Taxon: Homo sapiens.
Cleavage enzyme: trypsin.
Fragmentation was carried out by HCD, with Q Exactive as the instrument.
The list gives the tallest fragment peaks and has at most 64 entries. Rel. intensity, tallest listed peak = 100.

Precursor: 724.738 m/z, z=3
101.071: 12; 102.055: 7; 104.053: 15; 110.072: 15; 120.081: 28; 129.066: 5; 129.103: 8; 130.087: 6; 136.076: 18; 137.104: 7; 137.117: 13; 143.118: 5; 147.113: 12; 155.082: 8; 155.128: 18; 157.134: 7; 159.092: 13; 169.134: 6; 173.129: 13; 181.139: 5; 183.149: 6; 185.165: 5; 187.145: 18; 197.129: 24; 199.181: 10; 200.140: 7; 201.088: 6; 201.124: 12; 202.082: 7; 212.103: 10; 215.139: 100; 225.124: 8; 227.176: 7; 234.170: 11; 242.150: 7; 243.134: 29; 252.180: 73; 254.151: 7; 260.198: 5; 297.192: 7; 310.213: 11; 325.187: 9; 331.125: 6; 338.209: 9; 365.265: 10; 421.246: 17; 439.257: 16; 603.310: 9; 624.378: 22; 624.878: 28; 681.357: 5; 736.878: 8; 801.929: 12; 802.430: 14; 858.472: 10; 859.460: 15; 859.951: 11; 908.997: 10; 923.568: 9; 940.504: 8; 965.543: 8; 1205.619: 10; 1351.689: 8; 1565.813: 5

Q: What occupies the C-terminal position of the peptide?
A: Lysine (K)

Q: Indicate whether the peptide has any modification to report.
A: Yes, record a heavy SILAC label on K20.

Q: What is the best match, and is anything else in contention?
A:
- EILTLLQGVHQGAGFQDIPK(+8), probability 99%

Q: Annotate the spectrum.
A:
y1 155.128
y2 252.180
y3 365.265
y9 940.504
y11 1205.619
y11^2+ 603.310
y13^2+ 681.357
y15^2+ 801.929
y16^2+ 858.472
y17^2+ 908.997
y18^2+ 965.543
b2 243.134
y1-H2O 137.117
y2-H2O 234.170
y14-NH3^2+ 736.878
b2-H2O 225.124
b3-H2O 338.209
b4-H2O 439.257
a1 102.055
a2 215.139
internal GA 129.066
internal IL-CO 199.181
internal IL 227.176
internal LQ 242.150
imm. Q 101.071
imm. H 110.072
imm. F 120.081
y15^2+ iso1 802.430

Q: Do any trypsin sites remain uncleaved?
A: None were missed.

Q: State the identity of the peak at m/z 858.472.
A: m/z: 858.472 | Ion: y16^2+ | Description: the last 16 residues (LLQGVHQGAGFQDIPK), charge 2+